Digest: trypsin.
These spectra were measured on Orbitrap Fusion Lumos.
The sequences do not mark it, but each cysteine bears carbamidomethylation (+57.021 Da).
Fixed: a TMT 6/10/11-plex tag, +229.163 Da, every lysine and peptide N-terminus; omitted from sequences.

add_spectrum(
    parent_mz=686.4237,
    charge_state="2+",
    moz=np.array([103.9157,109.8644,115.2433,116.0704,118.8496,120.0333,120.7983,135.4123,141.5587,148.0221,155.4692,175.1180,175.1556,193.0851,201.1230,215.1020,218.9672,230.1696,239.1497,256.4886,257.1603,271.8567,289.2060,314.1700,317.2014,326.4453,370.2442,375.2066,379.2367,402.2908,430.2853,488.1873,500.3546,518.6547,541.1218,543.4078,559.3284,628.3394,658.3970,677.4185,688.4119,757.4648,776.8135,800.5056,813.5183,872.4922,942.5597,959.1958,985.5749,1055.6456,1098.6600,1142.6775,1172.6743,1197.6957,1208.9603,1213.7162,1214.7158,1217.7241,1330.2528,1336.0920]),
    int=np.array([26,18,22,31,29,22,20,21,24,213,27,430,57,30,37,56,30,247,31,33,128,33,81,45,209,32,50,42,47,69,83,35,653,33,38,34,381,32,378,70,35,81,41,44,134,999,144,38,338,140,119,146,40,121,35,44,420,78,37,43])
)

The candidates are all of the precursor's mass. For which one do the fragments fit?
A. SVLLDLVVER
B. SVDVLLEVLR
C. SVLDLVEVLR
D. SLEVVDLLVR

D
The counts of b and y ions that match are 4 for A, 4 for B, 5 for C and 13 for D.

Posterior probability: 99%
Assignments:
175.1180: y1
215.1020: internal VD
230.1696: tag ion
257.1603: y2-NH3
289.2060: a1
314.1700: internal VVD
317.2014: b1
370.2442: y3-NH3
402.2908: a2
430.2853: b2
500.3546: y4
559.3284: b3
658.3970: b4
677.4185: p-H2O++
757.4648: b5
813.5183: y7
872.4922: b6
942.5597: y8
985.5749: b7
1055.6456: y9
1098.6600: b8